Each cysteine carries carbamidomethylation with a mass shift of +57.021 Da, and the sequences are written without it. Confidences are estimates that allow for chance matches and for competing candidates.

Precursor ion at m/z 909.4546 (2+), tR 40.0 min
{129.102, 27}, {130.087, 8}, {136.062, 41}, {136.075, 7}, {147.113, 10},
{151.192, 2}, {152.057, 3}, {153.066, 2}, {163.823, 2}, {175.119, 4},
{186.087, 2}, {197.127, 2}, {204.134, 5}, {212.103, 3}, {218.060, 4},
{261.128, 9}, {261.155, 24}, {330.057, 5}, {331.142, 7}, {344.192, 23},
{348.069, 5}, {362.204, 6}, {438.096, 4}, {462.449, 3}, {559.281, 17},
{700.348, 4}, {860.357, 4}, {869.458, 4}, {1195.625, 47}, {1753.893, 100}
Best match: CGINVRPVIADSGAM[+15.9949]GGK (0.90)
Modified residues: oxidation on M15; Elemental formula: C74H128N24O25S2; Theoretical neutral mass: 1816.8924 Da; Matched intensity: 46%; Cleavages seen: 7 of 17; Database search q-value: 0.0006; Residues the ladder does not order: C1-G2, N4-R6, P7-D11, S12-M15
Fragment annotation:
{129.102, 27} = y1-H2O+, {130.087, 8} = y1-NH3+, {136.062, 41} = none, {136.075, 7} = none, {147.113, 10} = y1+,
{151.192, 2} = none, {152.057, 3} = none, {153.066, 2} = none, {163.823, 2} = none, {175.119, 4} = none,
{186.087, 2} = none, {197.127, 2} = none, {204.134, 5} = y2+, {212.103, 3} = none, {218.060, 4} = b2+,
{261.128, 9} = none, {261.155, 24} = y3+, {330.057, 5} = none, {331.142, 7} = b3+, {344.192, 23} = y4-CH4SO+,
{348.069, 5} = none, {362.204, 6} = none, {438.096, 4} = none, {462.449, 3} = none, {559.281, 17} = y7-CH4SO+,
{700.348, 4} = b6+, {860.357, 4} = none, {869.458, 4} = none, {1195.625, 47} = b11+, {1753.893, 100} = none

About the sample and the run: Cleaved with trypsin.